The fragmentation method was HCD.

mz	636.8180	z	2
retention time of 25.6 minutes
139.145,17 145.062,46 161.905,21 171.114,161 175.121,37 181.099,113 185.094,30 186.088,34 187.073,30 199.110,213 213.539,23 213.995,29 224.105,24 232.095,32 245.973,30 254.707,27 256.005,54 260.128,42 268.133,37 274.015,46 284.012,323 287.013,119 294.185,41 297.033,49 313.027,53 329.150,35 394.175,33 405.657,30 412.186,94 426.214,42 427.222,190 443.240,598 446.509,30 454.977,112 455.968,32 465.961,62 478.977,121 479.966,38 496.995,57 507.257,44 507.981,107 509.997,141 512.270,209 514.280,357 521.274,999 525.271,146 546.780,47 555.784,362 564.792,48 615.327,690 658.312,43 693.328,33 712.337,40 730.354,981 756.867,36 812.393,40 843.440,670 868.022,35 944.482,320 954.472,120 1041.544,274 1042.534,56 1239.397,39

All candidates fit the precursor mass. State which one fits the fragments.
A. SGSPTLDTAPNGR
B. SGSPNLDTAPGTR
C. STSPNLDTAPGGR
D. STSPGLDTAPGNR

A. Matching the b and y ions to the spectrum gives 14 for A, 8 for B, 1 for C and 7 for D.

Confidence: high, 99%
What each peak is: 175.121 y1 | 443.240 y4 | 514.280 y5 | 615.327 y6 | 730.354 y7 | 843.440 y8 | 944.482 y9 | 1041.544 y10 | 521.274 y10^2 | 564.792 y11^2 | 145.062 b2 | 232.095 b3 | 329.150 b4 | 658.312 b7 | 426.214 y4-NH3 | 712.337 y7-H2O | 512.270 y10-H2O^2 | 555.784 y11-H2O^2 | 412.186 b5-H2O | 525.271 b6-H2O | 812.393 b9-H2O | 171.114 int(PT-CO) | 181.099 int(PT-H2O) | 185.094 int(SP) | 199.110 int(PT) | 427.222 int(PTLD)